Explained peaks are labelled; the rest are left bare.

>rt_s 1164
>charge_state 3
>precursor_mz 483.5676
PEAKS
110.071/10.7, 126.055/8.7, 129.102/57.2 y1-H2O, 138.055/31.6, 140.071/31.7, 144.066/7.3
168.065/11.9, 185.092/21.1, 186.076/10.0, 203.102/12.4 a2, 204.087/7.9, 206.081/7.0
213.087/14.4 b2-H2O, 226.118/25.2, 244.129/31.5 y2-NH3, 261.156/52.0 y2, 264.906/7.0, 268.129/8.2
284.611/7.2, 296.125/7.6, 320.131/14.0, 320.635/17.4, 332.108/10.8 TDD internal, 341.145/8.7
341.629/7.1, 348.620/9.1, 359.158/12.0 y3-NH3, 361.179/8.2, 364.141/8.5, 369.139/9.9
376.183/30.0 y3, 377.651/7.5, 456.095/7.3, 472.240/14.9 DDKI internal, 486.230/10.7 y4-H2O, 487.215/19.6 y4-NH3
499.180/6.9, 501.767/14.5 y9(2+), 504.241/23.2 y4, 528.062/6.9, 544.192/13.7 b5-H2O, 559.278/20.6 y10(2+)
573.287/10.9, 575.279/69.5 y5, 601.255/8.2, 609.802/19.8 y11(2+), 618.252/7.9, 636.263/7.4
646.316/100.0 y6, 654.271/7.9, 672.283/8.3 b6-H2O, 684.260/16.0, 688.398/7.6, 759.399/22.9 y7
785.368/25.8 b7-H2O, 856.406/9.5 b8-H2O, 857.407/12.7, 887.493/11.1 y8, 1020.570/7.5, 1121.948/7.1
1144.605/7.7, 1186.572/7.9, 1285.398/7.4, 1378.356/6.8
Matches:
#1 ETTDDKIAAQDNK, secure, 99%
PTMs: none; Formula: C58H97N17O26; Mass error: +1.3 ppm; Intensity explained: 58%; Cleavages seen: 10 of 12; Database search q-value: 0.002; Protein match: Peptidoglycan hydrolase PcsB (pcsB, A0A0H2US70); Residues: 28-40; Specificity: one end was not made by the enzyme; Order taken from the database: E1-T2, N12-K13

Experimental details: The sample was taken from Streptococcus pneumoniae. The sample: strain: CCUG 17113; material: intact cells (surface-shaved peptides); medium: Columbia agar with 5% horse blood; time: 18 h (stationary phase); extract: trypsin surface shaving; method: Orbitrap Fusion Lumos, DDA. Proteins were subjected to digestion with trypsin.